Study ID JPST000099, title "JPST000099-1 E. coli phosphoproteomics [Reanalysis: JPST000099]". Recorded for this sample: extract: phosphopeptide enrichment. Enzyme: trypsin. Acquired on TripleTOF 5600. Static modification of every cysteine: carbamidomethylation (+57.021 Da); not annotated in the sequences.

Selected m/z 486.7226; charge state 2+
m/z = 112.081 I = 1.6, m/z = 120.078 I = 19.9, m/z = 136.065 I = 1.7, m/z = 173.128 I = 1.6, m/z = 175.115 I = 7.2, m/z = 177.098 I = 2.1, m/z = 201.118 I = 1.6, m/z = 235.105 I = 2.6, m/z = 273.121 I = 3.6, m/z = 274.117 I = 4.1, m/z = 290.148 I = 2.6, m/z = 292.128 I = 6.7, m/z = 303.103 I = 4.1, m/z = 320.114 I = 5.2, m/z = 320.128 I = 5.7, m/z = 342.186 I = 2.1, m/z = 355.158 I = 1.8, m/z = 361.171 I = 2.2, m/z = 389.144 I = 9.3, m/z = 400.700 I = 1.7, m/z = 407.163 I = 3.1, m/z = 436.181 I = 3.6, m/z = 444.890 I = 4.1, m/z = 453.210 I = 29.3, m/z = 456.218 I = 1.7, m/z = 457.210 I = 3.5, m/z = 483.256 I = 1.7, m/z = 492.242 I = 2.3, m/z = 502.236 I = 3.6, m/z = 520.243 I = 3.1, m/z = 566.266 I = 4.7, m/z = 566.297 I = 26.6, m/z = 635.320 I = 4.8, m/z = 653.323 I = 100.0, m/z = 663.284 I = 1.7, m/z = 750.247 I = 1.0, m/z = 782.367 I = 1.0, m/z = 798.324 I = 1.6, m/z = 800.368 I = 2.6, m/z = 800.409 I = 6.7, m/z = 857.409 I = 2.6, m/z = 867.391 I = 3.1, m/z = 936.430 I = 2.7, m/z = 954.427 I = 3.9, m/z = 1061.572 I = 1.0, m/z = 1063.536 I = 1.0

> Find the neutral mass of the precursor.
971.431 Da, calculated as (m/z − 1.00728) × 2.

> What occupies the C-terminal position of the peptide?
It is arginine (R).

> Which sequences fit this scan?
DGFSLYDR (99%)

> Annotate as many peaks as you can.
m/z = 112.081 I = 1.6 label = ?, m/z = 120.078 I = 19.9 label = ?, m/z = 136.065 I = 1.7 label = ?, m/z = 173.128 I = 1.6 label = ?, m/z = 175.115 I = 7.2 label = ?, m/z = 177.098 I = 2.1 label = ?, m/z = 201.118 I = 1.6 label = ?, m/z = 235.105 I = 2.6 label = ?, m/z = 273.121 I = 3.6 label = y2-NH3, m/z = 274.117 I = 4.1 label = ?, m/z = 290.148 I = 2.6 label = y2, m/z = 292.128 I = 6.7 label = a3, m/z = 303.103 I = 4.1 label = ?, m/z = 320.114 I = 5.2 label = ?, m/z = 320.128 I = 5.7 label = b3, m/z = 342.186 I = 2.1 label = ?, m/z = 355.158 I = 1.8 label = ?, m/z = 361.171 I = 2.2 label = ?, m/z = 389.144 I = 9.3 label = b4-H2O, m/z = 400.700 I = 1.7 label = y6^2, m/z = 407.163 I = 3.1 label = b4, m/z = 436.181 I = 3.6 label = y3-NH3, m/z = 444.890 I = 4.1 label = ?, m/z = 453.210 I = 29.3 label = y3, m/z = 456.218 I = 1.7 label = ?, m/z = 457.210 I = 3.5 label = ?, m/z = 483.256 I = 1.7 label = ?, m/z = 492.242 I = 2.3 label = ?, m/z = 502.236 I = 3.6 label = b5-H2O, m/z = 520.243 I = 3.1 label = b5, m/z = 566.266 I = 4.7 label = ?, m/z = 566.297 I = 26.6 label = y4, m/z = 635.320 I = 4.8 label = y5-H2O, m/z = 653.323 I = 100.0 label = y5, m/z = 663.284 I = 1.7 label = ?, m/z = 750.247 I = 1.0 label = ?, m/z = 782.367 I = 1.0 label = ?, m/z = 798.324 I = 1.6 label = b7, m/z = 800.368 I = 2.6 label = ?, m/z = 800.409 I = 6.7 label = y6, m/z = 857.409 I = 2.6 label = y7, m/z = 867.391 I = 3.1 label = ?, m/z = 936.430 I = 2.7 label = ?, m/z = 954.427 I = 3.9 label = ?, m/z = 1061.572 I = 1.0 label = ?, m/z = 1063.536 I = 1.0 label = ?

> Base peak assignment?
The ion y5 gives the peak at m/z 653.323; it corresponds to the last 5 residues (SLYDR), charge 1+.